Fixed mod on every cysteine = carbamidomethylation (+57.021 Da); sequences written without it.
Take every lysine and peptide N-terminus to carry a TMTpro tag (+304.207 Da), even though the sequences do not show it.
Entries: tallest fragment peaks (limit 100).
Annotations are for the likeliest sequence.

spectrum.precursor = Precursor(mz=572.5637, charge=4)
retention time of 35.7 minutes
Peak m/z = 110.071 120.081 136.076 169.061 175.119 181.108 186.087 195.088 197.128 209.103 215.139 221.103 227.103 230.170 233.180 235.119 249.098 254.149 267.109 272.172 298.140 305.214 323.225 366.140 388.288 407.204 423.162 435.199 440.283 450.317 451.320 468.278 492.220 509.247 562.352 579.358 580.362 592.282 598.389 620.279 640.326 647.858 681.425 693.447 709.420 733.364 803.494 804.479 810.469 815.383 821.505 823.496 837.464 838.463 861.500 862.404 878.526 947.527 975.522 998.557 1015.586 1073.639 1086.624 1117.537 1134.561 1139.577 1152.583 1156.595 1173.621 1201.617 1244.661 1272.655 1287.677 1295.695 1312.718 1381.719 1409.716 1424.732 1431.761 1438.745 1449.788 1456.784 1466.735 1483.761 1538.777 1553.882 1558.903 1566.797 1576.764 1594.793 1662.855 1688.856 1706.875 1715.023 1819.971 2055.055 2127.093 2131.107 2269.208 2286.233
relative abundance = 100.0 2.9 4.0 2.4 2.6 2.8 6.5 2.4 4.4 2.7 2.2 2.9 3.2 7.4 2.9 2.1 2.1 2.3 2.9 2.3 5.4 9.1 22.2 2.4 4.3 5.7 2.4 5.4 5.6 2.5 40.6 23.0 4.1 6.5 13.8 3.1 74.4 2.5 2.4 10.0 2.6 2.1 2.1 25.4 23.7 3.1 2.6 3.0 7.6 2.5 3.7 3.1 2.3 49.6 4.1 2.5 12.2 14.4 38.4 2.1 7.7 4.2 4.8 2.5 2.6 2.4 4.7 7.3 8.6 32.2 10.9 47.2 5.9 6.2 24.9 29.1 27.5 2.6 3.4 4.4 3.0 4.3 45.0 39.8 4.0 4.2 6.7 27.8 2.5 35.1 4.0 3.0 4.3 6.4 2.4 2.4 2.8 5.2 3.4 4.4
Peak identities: 451.320 y1; 580.362 y2; 693.447 y3; 821.505 y4; 878.526 y5; 1015.586 y6; 1086.624 y7; 1312.718 y9; 1449.788 y10; 1706.875 y12; 1819.971 y13; 468.278 b1; 709.420 b3; 838.463 b4; 975.522 b5; 1201.617 b7; 1272.655 b8; 1409.716 b9; 1466.735 b10; 1594.793 b11; 562.352 y2-H2O; 803.494 y4-H2O; 804.479 y4-NH3; 861.500 y5-NH3; 998.557 y6-NH3; 1295.695 y9-NH3; 647.858 y9-H2O 2+; 1431.761 y10-H2O; 1688.856 y12-H2O; 440.283 a1; 681.425 a3; 810.469 a4; 947.527 a5; 1173.621 a7; 1244.661 a8; 1381.719 a9; 1438.745 a10; 1566.797 a11; 181.108 internal-AH-CO; 186.087 internal-GQ; 195.088 internal-HG; 209.103 internal-AH; 227.103 internal-PE; 235.119 internal-HP; 249.098 internal-EH-H2O; 267.109 internal-EH; 298.140 internal-PEA; 435.199 internal-HPEA; 492.220 internal-QEHP; 620.279 internal-PEAHGQ; 110.071 H immonium; 136.076 Y immonium; 305.214 cleaved tag
Best match: YLQEHPEAHGQIEK
Probability correct: 0.99
Alternative assignments: n/a
Formula: C90[13C]14H161N23[15N]4O30
Monoisotopic mass: 2286.2254 Da
Explained intensity: 79%
Protein match: Dedicator of cyto-kinesis 1 (Dock1, A0ABK0LYE1)

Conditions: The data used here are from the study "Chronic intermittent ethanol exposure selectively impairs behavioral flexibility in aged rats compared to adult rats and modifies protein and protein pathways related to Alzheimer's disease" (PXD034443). Species of origin: Rattus norvegicus. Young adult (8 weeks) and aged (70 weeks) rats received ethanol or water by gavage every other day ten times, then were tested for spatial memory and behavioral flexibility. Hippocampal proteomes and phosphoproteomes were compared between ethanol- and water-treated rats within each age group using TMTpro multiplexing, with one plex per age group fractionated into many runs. The sample: material: hippocampus; time: young adult (8 weeks old at start); tmt mix: ethanol gavage and water gavage rats; fraction: 20. The peptides result from digestion with trypsin. What were the spectra measured on? Q Exactive HF.